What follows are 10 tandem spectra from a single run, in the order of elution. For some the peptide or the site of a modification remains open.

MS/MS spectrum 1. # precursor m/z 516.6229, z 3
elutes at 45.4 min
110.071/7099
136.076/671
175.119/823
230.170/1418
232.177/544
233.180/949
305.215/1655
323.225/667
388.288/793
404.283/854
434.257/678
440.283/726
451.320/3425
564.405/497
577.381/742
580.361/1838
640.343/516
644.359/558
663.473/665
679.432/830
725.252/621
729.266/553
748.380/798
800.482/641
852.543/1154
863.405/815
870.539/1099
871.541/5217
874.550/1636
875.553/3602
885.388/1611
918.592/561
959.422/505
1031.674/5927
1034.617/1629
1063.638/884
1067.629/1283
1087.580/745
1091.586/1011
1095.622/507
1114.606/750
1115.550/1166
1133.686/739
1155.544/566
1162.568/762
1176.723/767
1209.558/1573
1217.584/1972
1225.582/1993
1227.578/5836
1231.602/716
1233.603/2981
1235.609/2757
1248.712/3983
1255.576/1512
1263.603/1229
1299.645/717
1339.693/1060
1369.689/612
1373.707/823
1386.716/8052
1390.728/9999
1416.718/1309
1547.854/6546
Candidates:
1. (+304.21)-EAQDDLVK(+304.21) with a sodium ion in place of a proton (+21.982 Da) (unlocalised), 40%
2. another sequence or form, 60%
Measured neutral mass: 1546.847 Da
Labelled peaks: [(1547.854, "parent"), (451.320, "y1"), (305.215, "tag ion"), (885.388, "b5"), (748.380, "b4"), (1114.606, "y7"), (434.257, "b1"), (663.473, "y3"), (800.482, "y4")]

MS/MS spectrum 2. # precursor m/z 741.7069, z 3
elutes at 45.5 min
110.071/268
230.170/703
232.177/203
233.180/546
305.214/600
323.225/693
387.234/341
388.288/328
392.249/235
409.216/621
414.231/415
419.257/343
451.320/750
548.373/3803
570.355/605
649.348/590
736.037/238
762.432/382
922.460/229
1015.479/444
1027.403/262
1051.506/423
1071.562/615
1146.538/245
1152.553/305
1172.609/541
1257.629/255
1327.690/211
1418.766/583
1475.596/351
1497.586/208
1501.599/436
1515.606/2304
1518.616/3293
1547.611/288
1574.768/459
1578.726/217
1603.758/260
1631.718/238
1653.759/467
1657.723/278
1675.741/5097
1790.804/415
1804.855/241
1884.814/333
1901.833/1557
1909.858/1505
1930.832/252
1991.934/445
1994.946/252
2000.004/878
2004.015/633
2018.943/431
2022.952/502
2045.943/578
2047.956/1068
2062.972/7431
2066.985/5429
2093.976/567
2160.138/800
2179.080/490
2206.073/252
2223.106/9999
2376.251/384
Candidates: unassigned
Measured neutral mass: 2222.099 Da

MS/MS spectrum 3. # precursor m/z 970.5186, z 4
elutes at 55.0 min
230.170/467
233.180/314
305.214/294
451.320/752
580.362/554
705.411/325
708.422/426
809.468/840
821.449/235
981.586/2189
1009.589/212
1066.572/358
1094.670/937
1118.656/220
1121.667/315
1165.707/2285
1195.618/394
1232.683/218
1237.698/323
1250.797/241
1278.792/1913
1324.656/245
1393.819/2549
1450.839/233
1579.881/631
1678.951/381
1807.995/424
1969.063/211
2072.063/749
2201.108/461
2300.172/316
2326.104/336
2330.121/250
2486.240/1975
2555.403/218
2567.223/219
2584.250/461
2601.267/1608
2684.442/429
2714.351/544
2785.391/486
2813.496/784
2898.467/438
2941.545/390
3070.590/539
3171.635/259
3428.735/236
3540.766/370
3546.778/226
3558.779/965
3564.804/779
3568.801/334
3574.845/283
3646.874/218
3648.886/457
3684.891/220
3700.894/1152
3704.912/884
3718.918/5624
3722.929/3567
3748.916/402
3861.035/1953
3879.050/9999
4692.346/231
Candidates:
1. (+304.21)-K(+304.21)EDIAIN(+0.98)GEVEGK(+304.21)EEEEQETQEK(+304.21), 99%
Monoisotopic mass: 3878.0427 Da; Backbone bonds with an ion: 17 of 22; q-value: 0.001; From protein: Neurofilament medium polypeptide (Nefm, P12839); Organism: Rattus norvegicus; Measured neutral mass: 3878.045 Da
Labelled peaks: [(3879.050, "parent"), (1393.819, "b7"), (1165.707, "b5"), (981.586, "b3"), (2486.240, "y16"), (1278.792, "b6"), (2601.267, "y17"), (1094.670, "b4"), (809.468, "y4"), (2813.496, "b17"), (451.320, "y1"), (2072.063, "y12"), (1579.881, "b9"), (580.362, "y2"), (2714.351, "y18"), (3070.590, "b19"), (2785.391, "y19"), (2584.250, "y17-NH3"), (2201.108, "y13"), (2898.467, "y20"), (2684.442, "b16"), (708.422, "y3"), (1807.995, "b11"), (1195.618, "y7"), (2941.545, "b18"), (1678.951, "b10"), (1066.572, "y6"), (2300.172, "y14"), (305.214, "tag ion"), (3171.635, "b20"), (1324.656, "y8"), (1250.797, "a6"), (3428.735, "b22"), (1450.839, "b8"), (2555.403, "b15")]

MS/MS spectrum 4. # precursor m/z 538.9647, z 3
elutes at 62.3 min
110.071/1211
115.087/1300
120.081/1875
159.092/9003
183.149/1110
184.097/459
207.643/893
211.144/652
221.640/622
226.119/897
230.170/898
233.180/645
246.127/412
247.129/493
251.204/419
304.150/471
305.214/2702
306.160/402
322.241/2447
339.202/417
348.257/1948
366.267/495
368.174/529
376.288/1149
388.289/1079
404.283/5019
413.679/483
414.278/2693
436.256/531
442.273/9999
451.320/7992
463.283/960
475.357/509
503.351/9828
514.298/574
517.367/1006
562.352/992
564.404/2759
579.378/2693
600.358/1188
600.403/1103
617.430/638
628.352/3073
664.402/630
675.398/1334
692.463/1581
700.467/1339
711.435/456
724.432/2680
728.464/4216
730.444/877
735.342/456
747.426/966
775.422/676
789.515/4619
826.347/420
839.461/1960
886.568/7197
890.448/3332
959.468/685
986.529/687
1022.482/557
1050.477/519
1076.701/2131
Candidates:
1. (+304.21)-HWFDC(+57.02)LK(+304.21) picked at isotope +1, 99%
Monoisotopic mass: 1612.8681 Da; Backbone bonds with an ion: 6 of 6; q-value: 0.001; From protein: Double C2-like domain-containing protein beta (Doc2b, P70610); Organism: Rattus norvegicus; Measured neutral mass: 1613.872 Da (M+1 peak)
Labelled peaks: [(442.273, "b1"), (159.092, "Imm-W"), (451.320, "y1"), (890.448, "b4"), (628.352, "b2"), (564.404, "y2"), (305.214, "tag ion"), (414.278, "a1"), (724.432, "y3"), (839.461, "y4"), (120.081, "Imm-F"), (110.071, "Imm-H"), (600.358, "a2"), (747.426, "a3"), (986.529, "y5"), (775.422, "b3"), (221.640, "b1++"), (1022.482, "a5"), (1050.477, "b5")]

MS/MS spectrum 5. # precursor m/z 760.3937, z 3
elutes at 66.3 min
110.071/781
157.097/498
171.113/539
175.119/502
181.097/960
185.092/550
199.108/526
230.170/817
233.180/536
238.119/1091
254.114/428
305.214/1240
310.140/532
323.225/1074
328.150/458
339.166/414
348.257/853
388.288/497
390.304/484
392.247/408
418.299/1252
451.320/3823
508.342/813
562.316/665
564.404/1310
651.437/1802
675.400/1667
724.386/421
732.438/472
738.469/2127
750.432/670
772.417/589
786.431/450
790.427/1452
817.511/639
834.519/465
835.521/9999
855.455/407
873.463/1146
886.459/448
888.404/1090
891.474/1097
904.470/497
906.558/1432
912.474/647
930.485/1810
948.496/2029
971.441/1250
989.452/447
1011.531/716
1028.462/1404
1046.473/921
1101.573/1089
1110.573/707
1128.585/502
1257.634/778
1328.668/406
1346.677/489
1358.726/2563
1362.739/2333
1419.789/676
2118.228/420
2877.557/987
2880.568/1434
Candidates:
1. (+304.21)-STS(+79.97)IDTGPTEAPSSLK(+304.21), 80%
2. (+304.21)-ST(+79.97)SIDTGPTEAPSSLK(+304.21), 20%
Positional isomers that this scan does not fully resolve.
From protein: Intersectin-1 (Itsn1, Q9WVE9); Organism: Rattus norvegicus; Measured neutral mass: 2278.159 Da
Labelled peaks, assuming the first: [(835.521, "y5"), (451.320, "y1"), (738.469, "y4"), (948.496, "b7-H3PO4"), (651.437, "y3"), (675.400, "b4-H3PO4"), (790.427, "b5-H3PO4"), (906.558, "y6"), (1028.462, "b7-H2O"), (564.404, "y2"), (971.441, "b6-H2O"), (305.214, "tag ion"), (891.474, "b6-H3PO4"), (888.404, "b5"), (181.097, "int PT-H2O"), (1046.473, "b7"), (562.316, "b3-H3PO4"), (817.511, "y5-H2O"), (185.092, "int PS"), (171.113, "int PT-CO"), (310.140, "int PTE-H2O"), (199.108, "int PT"), (157.097, "int PS-CO"), (1346.677, "b11-H3PO4"), (328.150, "int PTE"), (989.452, "b6"), (392.247, "b1")]

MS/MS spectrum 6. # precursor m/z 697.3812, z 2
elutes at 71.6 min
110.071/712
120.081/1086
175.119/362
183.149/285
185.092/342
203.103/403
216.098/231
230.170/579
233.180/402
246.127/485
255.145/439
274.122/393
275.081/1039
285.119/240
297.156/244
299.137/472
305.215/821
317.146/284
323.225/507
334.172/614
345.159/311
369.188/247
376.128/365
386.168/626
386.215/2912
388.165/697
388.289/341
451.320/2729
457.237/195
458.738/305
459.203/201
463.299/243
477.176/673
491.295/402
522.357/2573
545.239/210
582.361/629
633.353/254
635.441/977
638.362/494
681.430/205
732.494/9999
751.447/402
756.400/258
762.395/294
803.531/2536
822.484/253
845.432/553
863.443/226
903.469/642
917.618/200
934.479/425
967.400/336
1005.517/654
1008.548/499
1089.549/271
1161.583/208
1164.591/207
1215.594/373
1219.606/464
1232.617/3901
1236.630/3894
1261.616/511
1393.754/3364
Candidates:
1. (+304.21)-WFIAADGGPR, 85%
2. another sequence or form, 15%
Monoisotopic mass: 1392.7475 Da; Backbone bonds with an ion: 6 of 9; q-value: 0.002; Measured neutral mass: 1392.748 Da
Labelled peaks: [(1393.754, "parent"), (386.215, "y4"), (120.081, "Imm-F"), (305.215, "tag ion"), (903.469, "y9"), (1008.548, "b6"), (638.362, "b2"), (255.145, "y2-NH3"), (491.295, "b1"), (751.447, "b3"), (175.119, "y1"), (756.400, "y8"), (822.484, "b4"), (369.188, "y4-NH3"), (463.299, "a1")]

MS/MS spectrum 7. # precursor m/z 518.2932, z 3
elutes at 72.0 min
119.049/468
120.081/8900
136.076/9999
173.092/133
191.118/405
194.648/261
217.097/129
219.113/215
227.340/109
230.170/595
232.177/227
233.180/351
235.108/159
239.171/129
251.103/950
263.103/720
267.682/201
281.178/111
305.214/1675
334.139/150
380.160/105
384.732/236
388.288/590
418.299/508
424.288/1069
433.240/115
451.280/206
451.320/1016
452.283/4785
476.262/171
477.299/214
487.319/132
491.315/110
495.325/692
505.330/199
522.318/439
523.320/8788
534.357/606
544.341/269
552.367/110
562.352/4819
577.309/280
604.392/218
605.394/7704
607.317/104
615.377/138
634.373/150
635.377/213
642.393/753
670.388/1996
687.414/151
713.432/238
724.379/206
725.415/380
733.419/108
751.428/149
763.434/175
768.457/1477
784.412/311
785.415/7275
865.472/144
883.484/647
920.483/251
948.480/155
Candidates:
1. (+304.21)-FAFDYAT(-18.01)K(+304.21), 90%
Monoisotopic mass: 1551.8583 Da; Backbone bonds with an ion: 7 of 7; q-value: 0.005; From protein: Isocitrate dehydrogenase [NAD] subunit beta, mitochondrial (Idh3B, Q68FX0); Organism: Rattus norvegicus; Measured neutral mass: 1551.858 Da
Labelled peaks: [(136.076, "Imm-Y"), (120.081, "Imm-F"), (523.320, "b2"), (605.394, "y3"), (785.415, "b4"), (452.283, "b1"), (670.388, "b3"), (305.214, "tag ion"), (768.457, "y4"), (424.288, "a1"), (451.320, "y1"), (642.393, "a3"), (263.103, "int FD"), (495.325, "a2"), (883.484, "y5"), (534.357, "y2"), (191.118, "int AF-CO"), (920.483, "a5"), (384.732, "y4++"), (219.113, "int AF"), (267.682, "y2++"), (235.108, "int YA"), (948.480, "b5"), (334.139, "int AFD"), (751.428, "y4-NH3"), (865.472, "y5-H2O"), (433.240, "y5-H2O++")]

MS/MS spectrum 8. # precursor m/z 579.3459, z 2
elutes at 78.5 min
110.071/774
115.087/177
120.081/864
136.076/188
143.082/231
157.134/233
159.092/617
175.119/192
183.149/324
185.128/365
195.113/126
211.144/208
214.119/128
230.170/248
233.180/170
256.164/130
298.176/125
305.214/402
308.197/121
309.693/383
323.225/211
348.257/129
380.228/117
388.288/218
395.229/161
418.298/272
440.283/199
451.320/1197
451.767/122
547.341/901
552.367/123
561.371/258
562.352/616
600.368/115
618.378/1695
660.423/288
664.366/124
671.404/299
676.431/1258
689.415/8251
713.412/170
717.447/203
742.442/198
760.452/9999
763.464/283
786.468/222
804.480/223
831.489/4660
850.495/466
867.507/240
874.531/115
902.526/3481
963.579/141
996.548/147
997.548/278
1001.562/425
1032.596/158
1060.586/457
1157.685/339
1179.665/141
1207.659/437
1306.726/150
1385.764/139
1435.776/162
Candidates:
1. LPPSSPQK(+304.21), 70%
2. another sequence or form, 30%
Measured neutral mass: 1156.677 Da
Labelled peaks: [(676.431, "y3"), (451.320, "y1"), (562.352, "y2-NH3"), (850.495, "y5"), (305.214, "tag ion"), (1157.685, "parent"), (183.149, "a2"), (763.464, "y4"), (561.371, "y2-H2O"), (211.144, "b2"), (395.229, "b4"), (308.197, "b3")]

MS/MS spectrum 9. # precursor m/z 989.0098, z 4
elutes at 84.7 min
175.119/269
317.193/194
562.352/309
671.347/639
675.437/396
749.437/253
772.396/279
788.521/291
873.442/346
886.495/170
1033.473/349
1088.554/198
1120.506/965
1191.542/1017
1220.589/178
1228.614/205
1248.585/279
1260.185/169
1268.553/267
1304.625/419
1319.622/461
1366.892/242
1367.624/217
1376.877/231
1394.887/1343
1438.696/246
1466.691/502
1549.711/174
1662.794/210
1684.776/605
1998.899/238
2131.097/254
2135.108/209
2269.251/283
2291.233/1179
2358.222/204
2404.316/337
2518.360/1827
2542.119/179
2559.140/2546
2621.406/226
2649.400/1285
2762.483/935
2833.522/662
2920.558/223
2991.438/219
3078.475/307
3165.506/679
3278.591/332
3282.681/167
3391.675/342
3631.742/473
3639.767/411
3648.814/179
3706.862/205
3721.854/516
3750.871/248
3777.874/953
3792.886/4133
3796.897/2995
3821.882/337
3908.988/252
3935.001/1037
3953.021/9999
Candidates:
1. (+304.21)-SAVLISSK(+304.21)PGC(+57.02)FVAGADINMLASC(+57.02)TTPQEAAR with a sodium ion in place of a proton (+21.982 Da); the site is not settled, 90%
Measured neutral mass: 3952.010 Da
Labelled peaks: [(3953.021, "parent"), (2559.140, "y24"), (2518.360, "b19"), (1394.887, "b8"), (2649.400, "b20"), (2291.233, "b17"), (1191.542, "y11"), (1120.506, "y10"), (2762.483, "b21"), (3165.506, "y27"), (2833.522, "b22"), (671.347, "y6"), (1304.625, "y12"), (675.437, "b4"), (1033.473, "y9"), (873.442, "y8"), (3391.675, "y29"), (2404.316, "b18"), (3278.591, "y28"), (562.352, "b3"), (3078.475, "y26"), (788.521, "b5"), (772.396, "y7"), (175.119, "y1"), (1366.892, "a8"), (1998.899, "y19"), (1376.877, "b8-H2O"), (2621.406, "a20"), (2920.558, "b23"), (2991.438, "y25"), (1662.794, "y15"), (317.193, "y3"), (2542.119, "y24-NH3"), (1549.711, "y14"), (3282.681, "b26")]

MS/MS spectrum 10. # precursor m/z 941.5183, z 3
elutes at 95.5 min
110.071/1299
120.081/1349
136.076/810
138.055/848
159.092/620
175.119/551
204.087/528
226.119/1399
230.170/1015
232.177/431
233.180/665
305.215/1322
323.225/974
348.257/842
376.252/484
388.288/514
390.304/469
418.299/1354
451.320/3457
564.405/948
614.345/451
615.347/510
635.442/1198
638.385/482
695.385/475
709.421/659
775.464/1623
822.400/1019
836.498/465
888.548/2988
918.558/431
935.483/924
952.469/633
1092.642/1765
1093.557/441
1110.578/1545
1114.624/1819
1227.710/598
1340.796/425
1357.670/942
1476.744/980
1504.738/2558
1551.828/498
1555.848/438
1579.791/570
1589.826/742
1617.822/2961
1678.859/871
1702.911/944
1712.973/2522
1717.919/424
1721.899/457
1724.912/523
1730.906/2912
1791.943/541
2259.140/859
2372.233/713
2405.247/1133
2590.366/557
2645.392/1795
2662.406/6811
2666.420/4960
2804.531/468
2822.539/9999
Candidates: no reliable match
Measured neutral mass: 2821.533 Da

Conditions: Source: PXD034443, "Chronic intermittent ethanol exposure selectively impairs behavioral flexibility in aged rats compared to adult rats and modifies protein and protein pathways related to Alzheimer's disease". The biological material was derived from Rattus norvegicus. Sample conditions: material: hippocampus; time: aged (70 weeks old at start); tmt mix: ethanol gavage and water gavage rats; fraction: 14. The proteins had been digested by trypsin. Data acquired on Q Exactive HF.